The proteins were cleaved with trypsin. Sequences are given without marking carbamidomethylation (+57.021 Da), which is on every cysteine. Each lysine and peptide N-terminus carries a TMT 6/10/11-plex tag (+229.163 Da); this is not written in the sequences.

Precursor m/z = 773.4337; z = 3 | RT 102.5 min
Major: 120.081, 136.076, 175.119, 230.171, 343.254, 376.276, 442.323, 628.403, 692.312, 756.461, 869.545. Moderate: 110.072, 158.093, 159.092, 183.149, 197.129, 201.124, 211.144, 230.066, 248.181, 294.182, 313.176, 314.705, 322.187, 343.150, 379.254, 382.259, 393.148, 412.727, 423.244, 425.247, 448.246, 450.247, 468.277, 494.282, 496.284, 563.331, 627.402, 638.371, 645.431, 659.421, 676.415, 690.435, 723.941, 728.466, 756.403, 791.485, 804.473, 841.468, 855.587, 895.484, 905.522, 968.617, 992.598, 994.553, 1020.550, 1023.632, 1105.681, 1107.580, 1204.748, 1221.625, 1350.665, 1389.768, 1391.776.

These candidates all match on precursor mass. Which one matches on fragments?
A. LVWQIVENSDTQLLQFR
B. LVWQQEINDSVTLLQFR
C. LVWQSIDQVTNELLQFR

A, peptide LVWQIVENSDTQLLQFR.

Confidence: confident
Peak annotations: 120.081 immonium F, 158.093 y1-NH3, 159.092 immonium W, 175.119 y1, 230.171 tag ion, 322.187 y2, 343.254 b1, 442.323 b2, 450.247 y3, 563.331 y4, 628.403 b3, 676.415 y5, 728.466 a4, 756.461 b4, 804.473 y6, 869.545 b5, 905.522 y7, 968.617 b6, 1020.550 y8, 1107.580 y9, 1221.625 y10, 1350.665 y11